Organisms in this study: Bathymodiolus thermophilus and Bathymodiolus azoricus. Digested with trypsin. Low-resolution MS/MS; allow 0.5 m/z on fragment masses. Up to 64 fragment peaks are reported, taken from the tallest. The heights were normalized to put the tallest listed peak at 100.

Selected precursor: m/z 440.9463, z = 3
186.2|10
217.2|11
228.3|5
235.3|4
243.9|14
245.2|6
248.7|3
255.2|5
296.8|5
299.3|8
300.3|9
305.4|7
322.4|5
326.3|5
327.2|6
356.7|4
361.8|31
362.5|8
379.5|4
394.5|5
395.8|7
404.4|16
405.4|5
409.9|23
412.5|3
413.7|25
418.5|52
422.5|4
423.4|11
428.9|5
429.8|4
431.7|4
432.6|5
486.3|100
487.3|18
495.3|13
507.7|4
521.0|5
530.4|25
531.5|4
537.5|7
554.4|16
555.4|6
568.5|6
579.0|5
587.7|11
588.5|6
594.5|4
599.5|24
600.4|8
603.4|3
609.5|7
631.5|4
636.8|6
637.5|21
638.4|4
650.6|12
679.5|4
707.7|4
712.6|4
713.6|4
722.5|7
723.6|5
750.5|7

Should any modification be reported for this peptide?
Modifications to report: none.

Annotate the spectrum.
y4 = 486.3 | y4^2+ = 243.9 | y5 = 599.5 | y5^2+ = 300.3 | y6 = 712.6 | y6^2+ = 356.7 | y7^2+ = 413.7 | b2 = 186.2 | b5 = 495.3 | b6 = 609.5 | b7 = 722.5 | b7^2+ = 361.8 | b8^2+ = 418.5 | b11^2+ = 587.7 | a3 = 255.2 | y4 M+1 = 487.3 | y5 M+1 = 600.4

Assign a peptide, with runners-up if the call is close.
GKPIVNLLPLEK, probability 99%

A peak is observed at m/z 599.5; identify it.
m/z 599.5 is identified as y5, representing the last 5 residues (LPLEK), charge 1+.